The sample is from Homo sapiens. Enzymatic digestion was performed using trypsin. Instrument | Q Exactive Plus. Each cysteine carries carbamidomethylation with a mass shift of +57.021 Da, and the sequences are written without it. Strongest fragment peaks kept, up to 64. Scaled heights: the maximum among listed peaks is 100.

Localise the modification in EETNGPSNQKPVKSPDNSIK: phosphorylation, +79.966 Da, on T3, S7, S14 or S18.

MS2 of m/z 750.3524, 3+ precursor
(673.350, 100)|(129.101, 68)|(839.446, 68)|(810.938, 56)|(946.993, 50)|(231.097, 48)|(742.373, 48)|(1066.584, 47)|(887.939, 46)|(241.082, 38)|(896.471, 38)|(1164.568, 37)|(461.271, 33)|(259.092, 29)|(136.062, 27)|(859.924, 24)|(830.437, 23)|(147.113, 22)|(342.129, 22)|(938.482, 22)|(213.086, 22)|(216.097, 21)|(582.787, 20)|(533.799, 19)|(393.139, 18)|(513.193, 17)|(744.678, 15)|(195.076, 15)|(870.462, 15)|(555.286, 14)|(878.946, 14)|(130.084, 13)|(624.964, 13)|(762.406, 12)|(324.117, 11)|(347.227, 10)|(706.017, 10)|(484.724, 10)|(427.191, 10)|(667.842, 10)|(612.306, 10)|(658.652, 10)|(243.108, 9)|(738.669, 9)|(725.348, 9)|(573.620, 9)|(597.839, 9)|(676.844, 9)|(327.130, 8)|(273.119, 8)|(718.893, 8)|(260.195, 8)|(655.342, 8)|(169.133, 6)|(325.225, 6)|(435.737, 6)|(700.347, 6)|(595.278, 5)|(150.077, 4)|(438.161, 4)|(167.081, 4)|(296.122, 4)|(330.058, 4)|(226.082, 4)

The site is S14, and the peptide is written EETNGPSNQKPVKS[Phospho]PDNSIK. y3 at 347.227, y4 at 461.271 and y6 at 673.350: consistent with S14, not with S18. ion(s): y8²⁺ at 484.724, y10²⁺ at 582.787 and y10 at 1164.568 | fits: S14 | does not fit: S7. Ion(s) y10²⁺ at 582.787, y15²⁺ at 859.924 and y10 at 1164.568: match for S14, no match for T3.

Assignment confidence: confident, 99%
Peak identities: 129.101 [y1-H2O] | 130.084 [y1-NH3] | 147.113 [y1] | 213.086 [int(PD)] | 216.097 [int(TN)] | 231.097 [a2] | 241.082 [b2-H2O] | 243.108 [int(NQ)] | 259.092 [b2] | 260.195 [y2] | 273.119 [int(TNG)] | 325.225 [int(KPV)] | 327.130 [int(PDN)] | 342.129 [b3-H2O] | 347.227 [y3] | 427.191 [int(PSNQ)] | 435.737 [y8-H3PO4²⁺] | 461.271 [y4] | 484.724 [y8²⁺] | 513.193 [b5-H2O] | 533.799 [y10-H3PO4²⁺] | 555.286 [int(PSNQK)] | 582.787 [y10²⁺] | 597.839 [y11-H3PO4²⁺] | 655.342 [y6-H2O] | 673.350 [y6] | 718.893 [y13-H3PO4²⁺] | 742.373 [y7-H3PO4] | 744.678 [p-NH3³⁺] | 762.406 [y14-H3PO4²⁺] | 810.938 [y15-H3PO4²⁺] | 839.446 [y16-H3PO4²⁺] | 859.924 [y15²⁺] | 870.462 [y8-H3PO4] | 896.471 [y17-H3PO4²⁺] | 946.993 [y18-H3PO4²⁺] | 1066.584 [y10-H3PO4] | 1164.568 [y10]